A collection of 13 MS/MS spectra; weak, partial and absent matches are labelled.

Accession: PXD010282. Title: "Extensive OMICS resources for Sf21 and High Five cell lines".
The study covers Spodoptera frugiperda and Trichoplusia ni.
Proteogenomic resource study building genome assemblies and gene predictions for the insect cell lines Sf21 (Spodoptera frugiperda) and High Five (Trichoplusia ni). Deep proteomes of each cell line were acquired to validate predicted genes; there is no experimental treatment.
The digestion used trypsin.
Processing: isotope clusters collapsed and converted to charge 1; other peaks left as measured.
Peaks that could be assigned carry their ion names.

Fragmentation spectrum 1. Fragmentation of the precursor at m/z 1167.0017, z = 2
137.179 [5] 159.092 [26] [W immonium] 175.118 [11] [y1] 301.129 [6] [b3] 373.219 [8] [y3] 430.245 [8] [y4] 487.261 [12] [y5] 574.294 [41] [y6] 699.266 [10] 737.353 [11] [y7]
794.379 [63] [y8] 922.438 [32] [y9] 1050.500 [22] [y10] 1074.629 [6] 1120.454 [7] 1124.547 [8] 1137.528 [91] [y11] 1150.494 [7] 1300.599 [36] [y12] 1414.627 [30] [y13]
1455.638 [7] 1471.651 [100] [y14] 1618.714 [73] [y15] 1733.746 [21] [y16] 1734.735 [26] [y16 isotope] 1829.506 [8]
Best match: GGWGNQDFGNYSQQGYSGGPTR
Estimated probability: 0.99
Other candidates: -
Mods: none
Chemical formula: C100H137N31O35
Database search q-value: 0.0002
Protein: Heterogeneous nuclear ribonucleoprotein A1-like (LOC113505895, A0A7E5WW95)
Location: 256-277
Organism: Trichoplusia ni

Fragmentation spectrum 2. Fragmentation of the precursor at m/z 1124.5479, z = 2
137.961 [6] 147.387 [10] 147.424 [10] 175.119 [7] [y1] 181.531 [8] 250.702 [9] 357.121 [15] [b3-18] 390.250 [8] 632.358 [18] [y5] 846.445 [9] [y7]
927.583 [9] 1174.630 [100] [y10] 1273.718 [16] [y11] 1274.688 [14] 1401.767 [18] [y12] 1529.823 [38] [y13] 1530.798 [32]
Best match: EMNMNVQQVSQLVDNMLVR
Estimated probability: 0.90
Other candidates: -
Mods: none
Chemical formula: C92H158N28O31S3
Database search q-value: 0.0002
Protein: Neuroguidin (LOC113493464, A0A7E5VG46)
Location: 22-40
Organism: Trichoplusia ni

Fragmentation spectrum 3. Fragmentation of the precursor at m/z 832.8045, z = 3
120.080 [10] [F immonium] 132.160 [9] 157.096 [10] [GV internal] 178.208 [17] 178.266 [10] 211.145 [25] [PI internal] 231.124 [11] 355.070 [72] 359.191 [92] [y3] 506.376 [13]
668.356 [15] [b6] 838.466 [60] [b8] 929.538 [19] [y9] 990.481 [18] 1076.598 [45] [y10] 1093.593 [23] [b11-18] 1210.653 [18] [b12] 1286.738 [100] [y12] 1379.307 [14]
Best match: KDDVPILGVSSVPLFGLSTIVPDK
Estimated probability: 0.90
Other candidates: -
Mods: none
Chemical formula: C115H190N26O35
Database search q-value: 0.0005
Protein: Uncharacterized protein LOC113508942 isoform X1 (LOC113508942, A0A7E5X5Q3)
Location: 1122-1145
Organism: Trichoplusia ni

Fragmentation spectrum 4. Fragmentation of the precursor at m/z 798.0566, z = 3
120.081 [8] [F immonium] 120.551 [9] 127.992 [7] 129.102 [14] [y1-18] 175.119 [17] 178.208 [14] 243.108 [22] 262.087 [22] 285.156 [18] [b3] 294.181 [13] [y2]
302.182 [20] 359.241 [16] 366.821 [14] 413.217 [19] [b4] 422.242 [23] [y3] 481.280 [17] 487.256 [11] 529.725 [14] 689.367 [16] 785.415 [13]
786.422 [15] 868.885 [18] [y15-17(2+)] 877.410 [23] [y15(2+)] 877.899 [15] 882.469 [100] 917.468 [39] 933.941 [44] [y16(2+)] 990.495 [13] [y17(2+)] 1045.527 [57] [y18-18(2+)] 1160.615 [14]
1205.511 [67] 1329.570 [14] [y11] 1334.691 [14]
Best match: LGNQIISSIHSNM[+15.9949]QNTTDQFK
Estimated probability: 0.90
Other candidates: -
Mods: oxidation on M13
Chemical formula: C100H162N30O36S
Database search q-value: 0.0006
Protein: E3 SUMO-protein ligase RanBP2-like (LOC113492734, A0A7E5VD10)
Location: 865-885
Organism: Trichoplusia ni

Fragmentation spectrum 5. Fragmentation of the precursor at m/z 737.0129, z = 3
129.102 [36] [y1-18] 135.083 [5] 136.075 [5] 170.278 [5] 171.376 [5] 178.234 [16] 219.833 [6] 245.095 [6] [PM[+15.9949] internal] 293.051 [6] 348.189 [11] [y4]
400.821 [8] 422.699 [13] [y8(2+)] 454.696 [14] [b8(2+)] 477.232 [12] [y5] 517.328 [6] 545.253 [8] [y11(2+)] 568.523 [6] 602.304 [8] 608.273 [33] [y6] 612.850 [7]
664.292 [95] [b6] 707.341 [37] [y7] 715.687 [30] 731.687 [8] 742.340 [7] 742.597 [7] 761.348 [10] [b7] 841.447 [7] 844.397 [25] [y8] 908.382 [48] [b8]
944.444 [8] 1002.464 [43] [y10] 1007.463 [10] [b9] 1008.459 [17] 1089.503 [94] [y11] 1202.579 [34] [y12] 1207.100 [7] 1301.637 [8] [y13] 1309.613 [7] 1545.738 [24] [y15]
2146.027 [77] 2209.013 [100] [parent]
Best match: KGESFDPM[+15.9949]VLSGTHVMEGSGK
Estimated probability: 0.99
Other candidates: -
Mods: oxidation on M8
Chemical formula: C93H149N25O33S2
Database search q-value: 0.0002

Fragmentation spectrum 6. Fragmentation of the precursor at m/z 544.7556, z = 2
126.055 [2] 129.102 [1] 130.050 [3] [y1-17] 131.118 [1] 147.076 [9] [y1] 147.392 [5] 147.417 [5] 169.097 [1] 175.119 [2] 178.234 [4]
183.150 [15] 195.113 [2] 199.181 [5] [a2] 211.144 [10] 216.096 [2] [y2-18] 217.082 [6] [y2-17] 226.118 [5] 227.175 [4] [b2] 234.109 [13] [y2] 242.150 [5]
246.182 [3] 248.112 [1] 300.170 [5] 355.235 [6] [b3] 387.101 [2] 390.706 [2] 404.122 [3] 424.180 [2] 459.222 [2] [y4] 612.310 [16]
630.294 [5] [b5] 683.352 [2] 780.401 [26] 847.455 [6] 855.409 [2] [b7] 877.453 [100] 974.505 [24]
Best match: LLQC[+57.0215]DPQSQ
Estimated probability: 0.99
Other candidates: -
Mods: carbamidomethylation on C4
Chemical formula: C44H73N13O17S
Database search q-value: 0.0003
Protein: Neurocalcin homolog (LOC118262293, A0A2H1VGM0)
Location: 182-190
Organism: Spodoptera frugiperda

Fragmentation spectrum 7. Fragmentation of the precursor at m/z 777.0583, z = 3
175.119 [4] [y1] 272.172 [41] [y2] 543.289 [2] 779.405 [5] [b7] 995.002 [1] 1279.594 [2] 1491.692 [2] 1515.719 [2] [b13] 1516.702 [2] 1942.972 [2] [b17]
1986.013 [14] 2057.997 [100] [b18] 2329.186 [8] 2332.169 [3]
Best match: [-17.0265]-QLVSRPDVVEMYDVTARDPR
Estimated probability: 0.90
Other candidates: -
Mods: cyclisation to pyroglutamate on the N-terminus
Chemical formula: C100H161N29O33S
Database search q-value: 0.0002
Protein: Splicing factor 3B subunit 2 (LOC113505020, A0A7E5WRE5)
Location: 438-457
Organism: Trichoplusia ni

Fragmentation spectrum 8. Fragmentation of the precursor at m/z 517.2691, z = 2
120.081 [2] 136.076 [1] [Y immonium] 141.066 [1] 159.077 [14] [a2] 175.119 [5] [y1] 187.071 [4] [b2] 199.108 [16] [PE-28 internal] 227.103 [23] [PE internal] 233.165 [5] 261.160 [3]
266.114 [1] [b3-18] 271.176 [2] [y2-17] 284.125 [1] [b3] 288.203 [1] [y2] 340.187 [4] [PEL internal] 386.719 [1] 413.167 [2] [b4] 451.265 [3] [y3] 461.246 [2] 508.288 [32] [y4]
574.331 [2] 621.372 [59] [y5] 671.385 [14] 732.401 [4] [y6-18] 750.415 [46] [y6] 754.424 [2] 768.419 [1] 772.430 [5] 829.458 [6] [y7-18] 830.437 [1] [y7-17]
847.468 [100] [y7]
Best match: DAPELGYIR
Estimated probability: 0.99
Other candidates: -
Mods: none
Chemical formula: C46H72N12O15
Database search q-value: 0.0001
Protein: Nuclear protein localization protein 4 homolog isoform X1 (LOC113494870, A0A7E5VLJ8)
Location: 427-435
Organism: Trichoplusia ni

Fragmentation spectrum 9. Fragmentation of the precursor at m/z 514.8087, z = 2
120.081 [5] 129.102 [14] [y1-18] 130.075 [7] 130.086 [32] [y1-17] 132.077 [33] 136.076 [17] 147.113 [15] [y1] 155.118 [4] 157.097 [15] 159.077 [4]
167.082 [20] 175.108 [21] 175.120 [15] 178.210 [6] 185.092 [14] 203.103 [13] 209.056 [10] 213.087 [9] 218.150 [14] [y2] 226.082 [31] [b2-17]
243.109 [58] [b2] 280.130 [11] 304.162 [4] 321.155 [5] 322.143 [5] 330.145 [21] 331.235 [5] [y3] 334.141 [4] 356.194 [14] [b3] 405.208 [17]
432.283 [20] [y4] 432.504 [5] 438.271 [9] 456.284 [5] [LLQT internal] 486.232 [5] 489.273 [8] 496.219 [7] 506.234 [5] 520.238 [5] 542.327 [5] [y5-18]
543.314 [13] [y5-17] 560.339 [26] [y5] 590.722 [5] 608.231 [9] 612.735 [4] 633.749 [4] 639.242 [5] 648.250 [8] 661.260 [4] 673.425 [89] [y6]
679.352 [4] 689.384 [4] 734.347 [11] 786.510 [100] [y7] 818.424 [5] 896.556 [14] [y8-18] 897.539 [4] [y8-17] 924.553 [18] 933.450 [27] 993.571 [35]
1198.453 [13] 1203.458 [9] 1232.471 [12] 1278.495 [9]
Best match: NQLLQTLAK
Estimated probability: 0.99
Other candidates: -
Mods: none
Chemical formula: C45H81N13O14
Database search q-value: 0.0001

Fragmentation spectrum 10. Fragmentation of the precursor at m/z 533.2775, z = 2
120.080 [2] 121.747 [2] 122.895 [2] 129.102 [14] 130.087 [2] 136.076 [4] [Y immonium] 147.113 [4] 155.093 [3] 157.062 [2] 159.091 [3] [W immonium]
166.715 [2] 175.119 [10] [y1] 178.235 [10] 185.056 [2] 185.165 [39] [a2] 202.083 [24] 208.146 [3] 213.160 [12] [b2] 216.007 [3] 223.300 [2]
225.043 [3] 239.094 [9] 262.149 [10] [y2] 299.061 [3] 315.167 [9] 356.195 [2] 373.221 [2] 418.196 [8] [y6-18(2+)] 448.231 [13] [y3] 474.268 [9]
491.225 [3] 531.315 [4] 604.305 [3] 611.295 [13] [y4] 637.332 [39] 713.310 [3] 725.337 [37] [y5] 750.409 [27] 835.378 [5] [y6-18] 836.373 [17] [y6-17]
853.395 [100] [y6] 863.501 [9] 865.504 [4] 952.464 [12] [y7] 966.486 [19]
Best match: LVQNYWSR
Estimated probability: 0.99
Other candidates: -
Mods: none
Chemical formula: C49H72N14O13
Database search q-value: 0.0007

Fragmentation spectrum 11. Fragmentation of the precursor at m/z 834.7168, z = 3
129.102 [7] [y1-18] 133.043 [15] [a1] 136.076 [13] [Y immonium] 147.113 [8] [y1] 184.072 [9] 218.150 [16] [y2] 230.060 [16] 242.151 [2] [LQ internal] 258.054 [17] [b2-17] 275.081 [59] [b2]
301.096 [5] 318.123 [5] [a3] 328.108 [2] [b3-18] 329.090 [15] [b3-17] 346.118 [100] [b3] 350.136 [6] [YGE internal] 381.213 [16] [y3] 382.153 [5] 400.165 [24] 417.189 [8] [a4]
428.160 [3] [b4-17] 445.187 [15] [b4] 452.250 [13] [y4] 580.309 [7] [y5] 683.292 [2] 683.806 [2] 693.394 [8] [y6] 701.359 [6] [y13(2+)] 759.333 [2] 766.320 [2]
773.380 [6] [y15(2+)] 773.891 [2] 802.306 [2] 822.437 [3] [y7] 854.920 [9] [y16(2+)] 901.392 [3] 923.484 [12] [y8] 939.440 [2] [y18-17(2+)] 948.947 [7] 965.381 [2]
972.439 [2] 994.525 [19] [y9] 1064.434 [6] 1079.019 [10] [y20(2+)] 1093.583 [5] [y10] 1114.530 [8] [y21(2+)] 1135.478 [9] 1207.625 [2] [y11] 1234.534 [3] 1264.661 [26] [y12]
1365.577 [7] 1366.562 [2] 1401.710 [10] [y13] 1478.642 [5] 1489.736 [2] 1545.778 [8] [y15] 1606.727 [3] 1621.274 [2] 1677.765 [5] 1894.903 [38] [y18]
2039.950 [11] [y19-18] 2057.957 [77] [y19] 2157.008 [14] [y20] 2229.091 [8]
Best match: C[+57.0215]NAVYGEYGSHGNVATELQAYAK
Estimated probability: 0.99
Other candidates: -
Mods: carbamidomethylation on C1
Chemical formula: C108H160N30O37S
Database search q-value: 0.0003
Protein: Ferritin light chain (Fer2LCH, A0A7E5WUT2)
Location: 43-65
Organism: Trichoplusia ni

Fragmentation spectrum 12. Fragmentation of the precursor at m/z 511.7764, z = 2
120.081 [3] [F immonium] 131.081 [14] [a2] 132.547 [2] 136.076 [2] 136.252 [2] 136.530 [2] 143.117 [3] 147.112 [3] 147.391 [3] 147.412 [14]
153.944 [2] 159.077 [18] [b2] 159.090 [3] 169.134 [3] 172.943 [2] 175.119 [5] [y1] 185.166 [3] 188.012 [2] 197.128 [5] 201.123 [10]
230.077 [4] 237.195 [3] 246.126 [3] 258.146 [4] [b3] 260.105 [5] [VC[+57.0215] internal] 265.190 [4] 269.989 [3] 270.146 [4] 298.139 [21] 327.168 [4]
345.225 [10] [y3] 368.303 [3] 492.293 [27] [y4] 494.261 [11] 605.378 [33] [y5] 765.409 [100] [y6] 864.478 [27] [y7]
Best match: SAVC[+57.0215]LFGIR
Estimated probability: 0.99
Other candidates: -
Mods: carbamidomethylation on C4
Chemical formula: C45H75N13O12S
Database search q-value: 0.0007
Protein: Uncharacterized protein YJR142W (LOC113495476, A0A7E5VPF4)
Location: 135-143
Organism: Trichoplusia ni

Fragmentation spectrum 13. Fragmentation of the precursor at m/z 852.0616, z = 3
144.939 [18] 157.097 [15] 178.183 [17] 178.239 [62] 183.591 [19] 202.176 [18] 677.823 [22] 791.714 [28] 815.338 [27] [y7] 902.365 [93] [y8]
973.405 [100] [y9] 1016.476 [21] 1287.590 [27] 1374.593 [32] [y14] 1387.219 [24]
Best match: EPPSPGGSLASLSSGGSLASYMSDGSR
Estimated probability: 0.60
Other candidates: -